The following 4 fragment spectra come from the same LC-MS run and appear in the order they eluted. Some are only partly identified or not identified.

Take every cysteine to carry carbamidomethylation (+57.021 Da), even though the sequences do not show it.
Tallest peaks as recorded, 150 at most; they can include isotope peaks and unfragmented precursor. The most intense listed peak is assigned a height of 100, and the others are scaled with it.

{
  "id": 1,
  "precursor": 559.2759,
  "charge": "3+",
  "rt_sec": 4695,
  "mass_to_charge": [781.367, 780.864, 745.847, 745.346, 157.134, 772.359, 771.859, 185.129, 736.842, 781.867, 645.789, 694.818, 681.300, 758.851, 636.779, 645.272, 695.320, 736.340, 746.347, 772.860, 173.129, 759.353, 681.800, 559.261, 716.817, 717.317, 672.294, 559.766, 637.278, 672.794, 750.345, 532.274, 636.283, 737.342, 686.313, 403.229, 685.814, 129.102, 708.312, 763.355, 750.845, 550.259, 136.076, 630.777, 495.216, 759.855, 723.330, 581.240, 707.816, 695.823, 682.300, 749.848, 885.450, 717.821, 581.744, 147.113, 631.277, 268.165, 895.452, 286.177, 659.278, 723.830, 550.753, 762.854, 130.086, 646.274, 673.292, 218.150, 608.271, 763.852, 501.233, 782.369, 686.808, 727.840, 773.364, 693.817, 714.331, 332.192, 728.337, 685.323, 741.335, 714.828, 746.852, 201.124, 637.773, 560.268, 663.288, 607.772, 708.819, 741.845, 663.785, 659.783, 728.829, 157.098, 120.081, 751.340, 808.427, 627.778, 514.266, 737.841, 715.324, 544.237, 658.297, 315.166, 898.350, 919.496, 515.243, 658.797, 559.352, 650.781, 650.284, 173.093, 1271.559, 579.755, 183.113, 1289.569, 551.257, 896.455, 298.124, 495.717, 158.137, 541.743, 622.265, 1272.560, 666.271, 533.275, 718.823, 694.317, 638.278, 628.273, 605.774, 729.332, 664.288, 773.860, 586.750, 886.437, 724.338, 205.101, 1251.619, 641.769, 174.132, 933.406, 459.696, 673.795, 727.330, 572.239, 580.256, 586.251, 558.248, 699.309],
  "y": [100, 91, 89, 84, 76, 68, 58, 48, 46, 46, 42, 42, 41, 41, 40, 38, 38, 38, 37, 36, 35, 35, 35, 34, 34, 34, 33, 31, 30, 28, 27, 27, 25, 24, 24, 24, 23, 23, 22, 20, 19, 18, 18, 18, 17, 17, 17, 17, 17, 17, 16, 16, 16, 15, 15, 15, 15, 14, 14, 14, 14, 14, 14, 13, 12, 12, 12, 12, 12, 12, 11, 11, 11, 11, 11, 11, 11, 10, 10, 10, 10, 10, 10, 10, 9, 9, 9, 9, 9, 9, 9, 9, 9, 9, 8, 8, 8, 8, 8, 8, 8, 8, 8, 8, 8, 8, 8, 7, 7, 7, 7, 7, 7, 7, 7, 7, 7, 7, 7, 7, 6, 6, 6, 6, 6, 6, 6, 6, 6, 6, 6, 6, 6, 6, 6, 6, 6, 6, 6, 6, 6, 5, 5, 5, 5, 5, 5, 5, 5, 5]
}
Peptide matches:
* IEDTYTM[Oxidation]DRTKASK at M+1 - probable, 85%
Explained intensity: 17%; Taxon: Segatella baroniae; Precursor neutral mass: 1674.806 Da (M+1 peak)
Peak annotations: 129.102: y1-H2O; 130.086: y1-NH3; 136.076: immonium Y; 147.113: y1; 403.229: y7(2+); 622.265: b5; 685.814: b11(2+); 686.313: b11(2+)+i; 686.808: b11(2+)+2i; 723.330: b6; 724.338: b6+i; 772.359: y13-H2O(2+); 772.860: y13-H2O(2+)+i; 773.364: y13-H2O(2+)+2i; 773.860: y13-H2O(2+)+3i; 781.367: y13(2+); 781.867: y13(2+)+i; 782.369: y13(2+)+2i

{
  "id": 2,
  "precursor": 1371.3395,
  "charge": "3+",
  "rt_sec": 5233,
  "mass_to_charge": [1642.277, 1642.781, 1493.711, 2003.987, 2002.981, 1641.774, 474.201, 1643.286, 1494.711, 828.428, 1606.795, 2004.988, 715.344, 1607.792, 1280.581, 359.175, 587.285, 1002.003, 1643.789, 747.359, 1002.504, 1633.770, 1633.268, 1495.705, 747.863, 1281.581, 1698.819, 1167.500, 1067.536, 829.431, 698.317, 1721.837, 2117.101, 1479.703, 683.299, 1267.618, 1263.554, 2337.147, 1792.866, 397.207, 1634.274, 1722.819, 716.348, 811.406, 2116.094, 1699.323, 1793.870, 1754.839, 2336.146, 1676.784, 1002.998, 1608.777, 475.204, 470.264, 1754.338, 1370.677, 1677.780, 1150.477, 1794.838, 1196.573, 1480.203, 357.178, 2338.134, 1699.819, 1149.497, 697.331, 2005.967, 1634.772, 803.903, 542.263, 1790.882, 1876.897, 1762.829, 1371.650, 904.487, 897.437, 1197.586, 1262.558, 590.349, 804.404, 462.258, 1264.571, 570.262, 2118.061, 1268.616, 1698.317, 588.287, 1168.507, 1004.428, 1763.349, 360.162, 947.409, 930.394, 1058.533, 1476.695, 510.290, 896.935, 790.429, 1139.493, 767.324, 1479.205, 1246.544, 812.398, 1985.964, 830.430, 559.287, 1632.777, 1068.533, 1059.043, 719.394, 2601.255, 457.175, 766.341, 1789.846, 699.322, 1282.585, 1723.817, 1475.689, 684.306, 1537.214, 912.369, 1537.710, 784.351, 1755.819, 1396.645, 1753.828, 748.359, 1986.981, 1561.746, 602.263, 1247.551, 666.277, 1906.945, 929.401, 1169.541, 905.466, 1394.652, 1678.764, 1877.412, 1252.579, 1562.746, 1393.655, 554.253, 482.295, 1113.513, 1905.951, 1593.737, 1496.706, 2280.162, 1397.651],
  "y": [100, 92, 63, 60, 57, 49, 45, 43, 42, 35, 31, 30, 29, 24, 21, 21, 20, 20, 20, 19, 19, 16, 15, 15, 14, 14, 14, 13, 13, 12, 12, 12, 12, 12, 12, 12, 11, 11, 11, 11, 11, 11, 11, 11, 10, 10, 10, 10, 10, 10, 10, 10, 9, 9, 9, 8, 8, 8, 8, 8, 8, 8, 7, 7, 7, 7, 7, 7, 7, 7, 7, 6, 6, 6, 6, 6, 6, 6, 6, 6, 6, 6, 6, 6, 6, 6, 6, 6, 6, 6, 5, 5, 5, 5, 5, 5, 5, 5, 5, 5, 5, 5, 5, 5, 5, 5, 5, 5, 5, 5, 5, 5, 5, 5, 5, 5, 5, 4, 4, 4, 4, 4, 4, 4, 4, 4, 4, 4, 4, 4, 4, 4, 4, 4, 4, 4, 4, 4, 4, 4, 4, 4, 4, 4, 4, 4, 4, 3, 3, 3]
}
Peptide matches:
* NMLDIQIPLDNNETYGYLPLADLPEAEYNAEKDVTK at M+2 - uncertain, 45%
* NMLDIQIPLDN[Deamidated]NETYGYLPLADLPEAEYNAEKDVTK at M+1 - outside chance, 25%
* NMLDIQIPLDNN[Deamidated]ETYGYLPLADLPEAEYNAEKDVTK at M+1 - outside chance, 25%
A deamidated peptide is hard to tell from a heavier isotope of the unmodified one.
Taxon: Segatella baroniae; Precursor neutral mass: 4110.997 Da (M+2 peak)
Peak annotations, assuming the first: 357.178: internal DIQ; 359.175: b3; 397.207: internal PLAD; 457.175: b4-NH3; 462.258: y4; 470.264: internal LDIQ; 474.201: b4; 475.204: b4+i; 510.290: internal PLADL; 554.253: internal PLDNN; 559.287: a5; 570.262: b5-NH3; 587.285: b5; 588.287: b5+i; 590.349: y5; 683.299: internal PLDNNE; 684.306: internal PLDNNE+i; 697.331: b6-H2O; 698.317: b6-NH3; 699.322: b6-NH3+i; 715.344: b6; 716.348: b6+i; 719.394: y6; 747.359: y13(2+); 747.863: y13(2+)+i; 748.359: y13(2+)+2i; 790.429: y7; 803.903: y14(2+); 804.404: y14(2+)+i; 811.406: b7-NH3; 828.428: b7; 829.431: b7+i; 830.430: b7+2i; 896.935: y16(2+); 897.437: y16(2+)+i; 904.487: y8; 1002.003: y18(2+); 1002.504: y18(2+)+i; 1002.998: y18(2+)+2i; 1058.533: y19(2+); 1059.043: y19(2+)+i; 1067.536: y9; 1068.533: y9+i; 1196.573: y10; 1197.586: y10+i; 1267.618: b11; 1268.616: b11+i; 1396.645: y12; 1397.651: y12+i; 1475.689: y13-H2O; 1476.695: y13-NH3; 1479.205: y26(2+); 1479.703: y26(2+)+i; 1480.203: y26(2+)+2i; 1493.711: y13; 1494.711: y13+i; 1495.705: y13+2i; 1496.706: y13+3i; 1593.737: b14-H2O; 1606.795: y14; 1607.792: y14+i; 1632.777: y29-H2O(2+); 1633.268: y29-NH3(2+); 1633.770: y29-NH3(2+)+i; 1634.274: y29-NH3(2+)+2i; 1634.772: y29-NH3(2+)+3i; 1641.774: y29(2+); 1642.277: y29(2+)+i; 1642.781: y29(2+)+2i; 1643.286: y29(2+)+3i; 1698.317: y30(2+); 1698.819: y30(2+)+i; 1699.323: y30(2+)+2i; 1699.819: y30(2+)+3i; 1721.837: y15; 1753.828: y31-NH3(2+); 1754.338: y31-NH3(2+)+i; 1754.839: y31-NH3(2+)+2i; 1792.866: y16; 1793.870: y16+i; 1905.951: y17; 1906.945: y17+i; 1985.964: y18-NH3; 1986.981: y18-NH3+i; 2002.981: y18; 2003.987: y18+i; 2004.988: y18+2i; 2116.094: y19; 2117.101: y19+i; 2336.146: y21; 2337.147: y21+i; 2338.134: y21+2i

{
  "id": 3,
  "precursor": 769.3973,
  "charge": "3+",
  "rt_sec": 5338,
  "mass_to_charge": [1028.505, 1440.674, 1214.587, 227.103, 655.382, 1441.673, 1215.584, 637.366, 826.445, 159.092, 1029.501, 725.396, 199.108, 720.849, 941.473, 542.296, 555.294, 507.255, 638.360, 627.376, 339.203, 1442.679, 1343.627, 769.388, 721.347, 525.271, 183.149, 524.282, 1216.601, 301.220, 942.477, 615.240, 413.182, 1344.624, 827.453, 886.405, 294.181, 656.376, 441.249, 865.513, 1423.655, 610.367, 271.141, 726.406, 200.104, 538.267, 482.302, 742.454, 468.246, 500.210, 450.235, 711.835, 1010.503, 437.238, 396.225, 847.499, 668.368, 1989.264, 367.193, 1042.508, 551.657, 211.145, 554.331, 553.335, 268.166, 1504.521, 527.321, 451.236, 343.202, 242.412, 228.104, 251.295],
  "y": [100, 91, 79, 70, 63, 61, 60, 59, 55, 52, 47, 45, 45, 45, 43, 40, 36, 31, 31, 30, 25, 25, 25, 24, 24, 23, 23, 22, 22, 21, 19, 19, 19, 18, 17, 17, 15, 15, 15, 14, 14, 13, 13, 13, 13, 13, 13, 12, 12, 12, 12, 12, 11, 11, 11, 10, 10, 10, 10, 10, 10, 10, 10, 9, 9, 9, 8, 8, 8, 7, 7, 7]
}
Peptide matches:
* QAALTGLPLPEWSDTGINFFK at M+1 - secure, 99%
Explained intensity: 81%; Taxon: Segatella baroniae; Precursor neutral mass: 2305.170 Da (M+1 peak)
Peak annotations: 159.092: immonium W; 183.149: internal LP-CO; 199.108: internal PE-CO; 200.104: b2; 211.145: internal LP; 227.103: internal PE; 228.104: internal PE+i; 268.166: internal GLP; 271.141: b3; 294.181: y2; 367.193: b4-NH3; 413.182: internal PEW; 437.238: internal PLPE; 441.249: y3; 468.246: b5-NH3; 524.282: b6-H2O; 525.271: b6-NH3; 538.267: y4-NH3; 542.296: b6; 555.294: y4; 615.240: internal PEWSD; 637.366: b7-H2O; 638.360: b7-NH3; 655.382: b7; 668.368: y5; 711.835: y12-H2O(2+); 720.849: y12(2+); 721.347: y12(2+)+i; 725.396: y6; 726.406: y6+i; 826.445: y7; 827.453: y7+i; 847.499: b9-H2O; 865.513: b9; 941.473: y8; 942.477: y8+i; 1010.503: y9-H2O; 1028.505: y9; 1029.501: y9+i; 1214.587: y10; 1215.584: y10+i; 1343.627: y11; 1344.624: y11+i; 1423.655: y12-NH3; 1440.674: y12; 1441.673: y12+i; 1442.679: y12+2i

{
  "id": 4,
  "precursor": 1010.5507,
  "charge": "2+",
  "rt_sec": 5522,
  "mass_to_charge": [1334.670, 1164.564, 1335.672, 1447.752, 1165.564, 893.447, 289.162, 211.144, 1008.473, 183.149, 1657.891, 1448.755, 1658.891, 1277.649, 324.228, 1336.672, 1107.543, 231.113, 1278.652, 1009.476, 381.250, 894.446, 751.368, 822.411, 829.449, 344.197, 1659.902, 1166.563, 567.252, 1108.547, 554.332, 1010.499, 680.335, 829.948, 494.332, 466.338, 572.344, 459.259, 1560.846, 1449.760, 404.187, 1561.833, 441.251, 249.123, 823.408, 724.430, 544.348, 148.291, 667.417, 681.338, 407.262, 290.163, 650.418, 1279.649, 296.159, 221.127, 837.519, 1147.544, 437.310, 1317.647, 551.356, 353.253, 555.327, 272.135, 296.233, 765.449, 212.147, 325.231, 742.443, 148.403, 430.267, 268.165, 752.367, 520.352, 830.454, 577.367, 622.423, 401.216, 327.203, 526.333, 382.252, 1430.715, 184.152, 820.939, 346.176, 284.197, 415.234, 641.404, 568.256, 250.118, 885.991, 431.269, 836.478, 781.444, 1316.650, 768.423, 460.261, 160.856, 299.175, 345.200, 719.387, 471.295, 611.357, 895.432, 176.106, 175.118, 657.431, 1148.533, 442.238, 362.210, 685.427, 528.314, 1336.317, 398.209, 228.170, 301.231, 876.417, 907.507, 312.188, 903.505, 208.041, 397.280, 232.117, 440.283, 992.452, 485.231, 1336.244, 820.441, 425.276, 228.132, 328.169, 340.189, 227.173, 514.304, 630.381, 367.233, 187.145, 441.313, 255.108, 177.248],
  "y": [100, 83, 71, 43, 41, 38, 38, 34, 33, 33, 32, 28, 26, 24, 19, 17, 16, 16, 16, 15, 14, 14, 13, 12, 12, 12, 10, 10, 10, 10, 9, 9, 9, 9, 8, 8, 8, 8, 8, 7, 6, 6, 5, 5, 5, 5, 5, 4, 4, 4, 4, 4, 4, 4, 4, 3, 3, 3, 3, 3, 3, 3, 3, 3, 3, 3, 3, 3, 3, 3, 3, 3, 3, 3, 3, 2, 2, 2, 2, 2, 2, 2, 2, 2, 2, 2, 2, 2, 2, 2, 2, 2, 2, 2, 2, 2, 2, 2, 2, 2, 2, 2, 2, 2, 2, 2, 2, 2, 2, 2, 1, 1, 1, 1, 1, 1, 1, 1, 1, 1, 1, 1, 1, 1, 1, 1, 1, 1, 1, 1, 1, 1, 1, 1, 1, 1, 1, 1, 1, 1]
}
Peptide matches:
* FTLPIIGLGVDAAALYDNR at M+1 - secure, 99%
Explained intensity: 88%; Taxon: Segatella baroniae; Precursor neutral mass: 2019.087 Da (M+1 peak)
Peak annotations: 175.118: y1; 183.149: internal LP-CO; 184.152: internal LP-CO+i; 211.144: internal LP; 212.147: internal LP+i; 221.127: a2; 231.113: b2-H2O; 232.117: b2-H2O+i; 249.123: b2; 272.135: y2-NH3; 284.197: internal IIG; 289.162: y2; 290.163: y2+i; 324.228: internal LPI; 325.231: internal LPI+i; 327.203: internal GLGV; 344.197: b3-H2O; 345.200: b3-H2O+i; 362.210: b3; 381.250: internal PIIG; 382.252: internal PIIG+i; 397.280: internal IIGL; 404.187: y3; 425.276: internal TLPI; 437.310: internal LPII; 441.251: b4-H2O; 459.259: b4; 460.261: b4+i; 494.332: internal PIIGL; 544.348: a5; 551.356: internal PIIGLG; 554.332: b5-H2O; 567.252: y4; 568.256: y4+i; 572.344: b5; 657.431: a6; 667.417: b6-H2O; 680.335: y5; 681.338: y5+i; 685.427: b6; 742.443: b7; 751.368: y6; 752.367: y6+i; 820.441: y16-H2O(2+); 820.939: y16-NH3(2+); 822.411: y7; 823.408: y7+i; 829.449: y16(2+); 829.948: y16(2+)+i; 830.454: y16(2+)+2i; 837.519: b8-H2O; 876.417: y8-NH3; 885.991: y17(2+); 893.447: y8; 894.446: y8+i; 1008.473: y9; 1009.476: y9+i; 1107.543: y10; 1108.547: y10+i; 1147.544: y11-NH3; 1164.564: y11; 1165.564: y11+i; 1166.563: y11+2i; 1277.649: y12; 1278.652: y12+i; 1279.649: y12+2i; 1316.650: y13-H2O; 1317.647: y13-NH3; 1334.670: y13; 1335.672: y13+i; 1336.672: y13+2i; 1430.715: y14-NH3; 1447.752: y14; 1448.755: y14+i; 1449.760: y14+2i; 1560.846: y15; 1657.891: y16; 1658.891: y16+i; 1659.902: y16+2i

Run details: The sample analysed here came from Segatella baroniae B14. The proteins underwent trypsin digestion. Instrument: Q Exactive HF, HCD.